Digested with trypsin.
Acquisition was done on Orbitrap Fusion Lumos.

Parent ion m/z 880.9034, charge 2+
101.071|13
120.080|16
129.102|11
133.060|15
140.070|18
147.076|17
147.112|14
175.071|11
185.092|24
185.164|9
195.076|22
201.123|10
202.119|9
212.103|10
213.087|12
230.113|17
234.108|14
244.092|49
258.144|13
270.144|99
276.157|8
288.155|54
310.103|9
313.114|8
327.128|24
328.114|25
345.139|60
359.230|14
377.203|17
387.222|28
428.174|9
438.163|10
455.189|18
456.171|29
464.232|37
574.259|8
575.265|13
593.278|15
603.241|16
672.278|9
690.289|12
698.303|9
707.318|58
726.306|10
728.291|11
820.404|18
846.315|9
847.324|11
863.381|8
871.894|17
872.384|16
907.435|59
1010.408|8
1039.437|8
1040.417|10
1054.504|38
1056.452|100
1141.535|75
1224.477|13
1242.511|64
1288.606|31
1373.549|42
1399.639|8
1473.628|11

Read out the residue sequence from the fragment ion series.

Since the precursor at m/z 880.9034 has charge 2+, its neutral mass is 1759.792 Da.

y ladder from the C-terminus, baseline water + proton = 19.018:
y1 147.112: +128.094 = K
y2 276.157: +129.045 = E
y3 377.203: +101.046 = T
y4 464.232: +87.029 = S
y5 593.278: +129.046 = E
y6 707.318: +114.040 = N
y7 820.404: +113.086 = L/I
y8 907.435: +87.031 = S
y10 1141.535: +234.100 = a gap consistent with A + Y, or F + S, or H + P
y11 1288.606: +147.071 = F
Taking the last y ion from MH+ leaves 472.19 = residues not identified by this step

Starting from a proton (1.007), the b series reads from the N-terminus:
b2 230.113: +229.106 = a gap consistent with Q + T
b3 345.139: +115.026 = D

b 345.139 plus y 1288.606 differs from the neutral mass plus two protons by 128.06 = Q

So far the sequence reads [229.106 Da]DQF[234.100 Da]SLNESTEK, with masses in place of the unread parts. Read L as L or I.

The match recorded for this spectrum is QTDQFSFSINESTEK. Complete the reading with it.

229.106 Da is QT, whose residues add up to 229.106.
234.100 Da is SF, whose residues add up to 234.100.
Calculated mass 1759.790 Da; observed 1759.792 Da.

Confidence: high, 99%
Peak identities: a1 101.07, F immonium 120.08, y1-18 129.10, y1 147.11, internal-SI 201.12, a2 202.12, b2-18 212.10, b2-17 213.09, b2 230.11, internal-DQ 244.09, y2-18 258.14, y2 276.16, b3-18 327.13, b3-17 328.11, b3 345.14, y3 377.20, b4-18 455.19, b4-17 456.17, y4 464.23, y5-18 575.27, y5 593.28, b5-17 603.24, y6-17 690.29, y6 707.32, y7 820.40, parent-18(2+) 871.89, parent-17(2+) 872.38, y8 907.44, y10 1141.54, y11 1288.61, y12-17 1399.64